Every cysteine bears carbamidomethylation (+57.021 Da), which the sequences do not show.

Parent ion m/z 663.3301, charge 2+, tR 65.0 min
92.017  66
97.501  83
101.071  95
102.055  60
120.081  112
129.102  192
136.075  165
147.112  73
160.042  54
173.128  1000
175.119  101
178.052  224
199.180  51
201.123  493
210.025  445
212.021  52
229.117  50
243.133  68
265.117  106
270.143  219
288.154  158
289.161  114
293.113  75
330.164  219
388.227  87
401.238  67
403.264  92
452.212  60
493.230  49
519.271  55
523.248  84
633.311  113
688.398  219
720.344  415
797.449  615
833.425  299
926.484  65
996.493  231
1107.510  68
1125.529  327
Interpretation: TVEYLSNMVGGR
Confidence: 99%
Formula: C56H92N16O19S
Calculated monoisotopic mass: 1324.6445 Da
Precursor mass error: +0.8 ppm
Matched intensity: 57%
Backbone bonds with an ion: 9 of 11
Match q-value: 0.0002
Source protein: Bleomycin hydrolase (BLMH, Q13867)
Location: 285-296
Organism: Homo sapiens
Measured neutral mass: 1324.646 Da
Order taken from the database: T1-V2
Marked peaks:
a_2	173.13
b_2	201.12
y_7	720.34
y_10	1125.53
y_8	833.43
y_9	996.49
b_3	330.16
Imm-Y	136.08
y_3	289.16
y_6	633.31
internal EY-CO	265.12
y_1	175.12
y_4	388.23
internal EY	293.11
y_10-H2O	1107.51
Imm-E	102.06
y_5	519.27
internal VE	229.12
b_4	493.23

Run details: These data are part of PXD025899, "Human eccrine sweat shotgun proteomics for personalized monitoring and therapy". The sample under study is from Homo sapiens. The sample: run type: pooled QC. Protein digestion was performed with trypsin. Acquisition details: instrument Q Exactive Plus, fragmentation HCD.